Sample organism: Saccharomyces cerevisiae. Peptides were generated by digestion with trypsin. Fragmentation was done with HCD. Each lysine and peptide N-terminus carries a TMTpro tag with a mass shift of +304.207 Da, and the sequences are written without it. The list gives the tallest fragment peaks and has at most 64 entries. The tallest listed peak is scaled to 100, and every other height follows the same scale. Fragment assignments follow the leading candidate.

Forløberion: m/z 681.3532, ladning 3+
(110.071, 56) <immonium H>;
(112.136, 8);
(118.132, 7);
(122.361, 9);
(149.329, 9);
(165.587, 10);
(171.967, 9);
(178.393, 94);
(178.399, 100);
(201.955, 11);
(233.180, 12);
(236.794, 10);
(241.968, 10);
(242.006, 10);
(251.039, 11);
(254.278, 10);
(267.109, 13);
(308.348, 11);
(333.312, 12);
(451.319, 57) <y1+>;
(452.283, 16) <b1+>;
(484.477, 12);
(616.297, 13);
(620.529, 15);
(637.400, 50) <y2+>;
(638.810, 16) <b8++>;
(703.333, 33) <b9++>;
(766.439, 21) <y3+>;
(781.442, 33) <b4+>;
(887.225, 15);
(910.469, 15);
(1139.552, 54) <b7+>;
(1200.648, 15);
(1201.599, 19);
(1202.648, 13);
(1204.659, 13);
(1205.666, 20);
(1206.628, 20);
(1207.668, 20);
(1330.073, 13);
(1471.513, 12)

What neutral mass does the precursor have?
Result 2041.038 Da; calc: (m/z − 1.00728) × 3.

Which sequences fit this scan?
FTIDENDHEWK, 99%

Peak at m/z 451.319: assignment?
What appears at m/z 451.319 is y1+, namely the last residue (K), charge 1+.

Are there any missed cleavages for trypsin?
No.